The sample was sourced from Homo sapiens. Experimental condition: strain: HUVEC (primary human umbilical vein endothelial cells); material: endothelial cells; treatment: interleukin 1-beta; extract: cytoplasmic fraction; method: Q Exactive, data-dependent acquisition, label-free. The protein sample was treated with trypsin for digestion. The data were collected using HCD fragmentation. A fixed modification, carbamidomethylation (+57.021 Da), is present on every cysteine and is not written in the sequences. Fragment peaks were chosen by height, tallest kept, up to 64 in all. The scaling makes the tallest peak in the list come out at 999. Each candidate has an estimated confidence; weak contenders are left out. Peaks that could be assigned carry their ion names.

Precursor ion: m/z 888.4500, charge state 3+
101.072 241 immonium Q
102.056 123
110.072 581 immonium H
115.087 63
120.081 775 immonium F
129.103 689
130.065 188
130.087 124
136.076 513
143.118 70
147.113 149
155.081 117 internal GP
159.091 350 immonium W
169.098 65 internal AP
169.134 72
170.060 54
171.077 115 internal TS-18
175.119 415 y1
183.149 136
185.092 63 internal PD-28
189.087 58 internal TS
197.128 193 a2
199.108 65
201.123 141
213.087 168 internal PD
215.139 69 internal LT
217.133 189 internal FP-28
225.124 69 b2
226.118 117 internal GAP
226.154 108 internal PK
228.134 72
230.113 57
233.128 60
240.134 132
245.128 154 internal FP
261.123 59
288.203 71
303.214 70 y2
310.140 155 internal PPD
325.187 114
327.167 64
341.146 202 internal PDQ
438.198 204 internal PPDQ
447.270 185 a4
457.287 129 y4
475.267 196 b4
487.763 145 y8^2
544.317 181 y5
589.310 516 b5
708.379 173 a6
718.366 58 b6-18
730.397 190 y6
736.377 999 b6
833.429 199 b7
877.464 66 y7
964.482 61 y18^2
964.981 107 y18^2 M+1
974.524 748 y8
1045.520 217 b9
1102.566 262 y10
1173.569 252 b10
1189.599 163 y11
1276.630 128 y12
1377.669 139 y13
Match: [Gln->pyro-Glu]-QLLHNFPPDQLTSSGAPFWSGPKR (99%)
PTMs: cyclisation to pyroglutamate on the N-terminus; Formula: C123H179N33O34; Calculated monoisotopic mass: 2662.3292 Da; Precursor mass error: -0.4 ppm; Matched intensity: 76%; Backbone bonds with an ion: 18 of 23; Protein: Ubiquitin-like modifier-activating enzyme 1 (UBA1, P22314); Position in protein: 724-747; Taxon: Homo sapiens; Residues the ladder does not order: Q1-L2, L3-H4, P8-D9, G15-A16, G21-P22